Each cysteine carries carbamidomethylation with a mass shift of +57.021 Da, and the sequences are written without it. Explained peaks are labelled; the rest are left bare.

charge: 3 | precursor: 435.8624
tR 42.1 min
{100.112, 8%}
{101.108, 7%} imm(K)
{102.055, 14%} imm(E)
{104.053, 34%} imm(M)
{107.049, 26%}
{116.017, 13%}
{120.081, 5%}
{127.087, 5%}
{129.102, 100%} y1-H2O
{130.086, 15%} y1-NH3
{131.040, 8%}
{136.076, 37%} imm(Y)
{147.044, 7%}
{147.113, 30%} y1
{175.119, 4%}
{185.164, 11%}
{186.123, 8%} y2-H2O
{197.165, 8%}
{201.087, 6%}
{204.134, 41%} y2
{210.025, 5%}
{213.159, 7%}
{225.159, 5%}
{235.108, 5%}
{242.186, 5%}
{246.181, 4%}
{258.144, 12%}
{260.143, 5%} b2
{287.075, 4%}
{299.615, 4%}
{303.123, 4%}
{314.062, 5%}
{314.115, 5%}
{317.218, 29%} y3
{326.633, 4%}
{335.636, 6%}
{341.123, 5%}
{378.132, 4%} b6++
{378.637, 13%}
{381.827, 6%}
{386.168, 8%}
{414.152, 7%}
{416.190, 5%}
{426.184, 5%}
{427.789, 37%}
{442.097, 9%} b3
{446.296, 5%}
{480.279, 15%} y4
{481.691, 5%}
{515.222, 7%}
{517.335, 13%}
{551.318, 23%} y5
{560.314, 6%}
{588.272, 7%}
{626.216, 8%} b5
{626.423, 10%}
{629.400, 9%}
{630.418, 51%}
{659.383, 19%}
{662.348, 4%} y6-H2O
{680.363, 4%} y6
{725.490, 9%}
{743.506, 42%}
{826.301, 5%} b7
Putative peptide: MKEIAEAYLGK with an iron(III) ion in place of three protons (+52.911 Da); the site is not settled, fairly high
Protein's organism: Homo sapiens | Observed mass: 1304.565 Da

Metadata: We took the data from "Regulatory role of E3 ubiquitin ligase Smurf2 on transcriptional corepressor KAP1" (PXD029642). The origin of the sample is Homo sapiens. Recorded for this sample: strain: HEK293T; material: cells; genotype: FLAG-KAP1 overexpression. Enzymatic digestion was performed using trypsin. The instrument in this experiment was Q Exactive; ions were fragmented by HCD.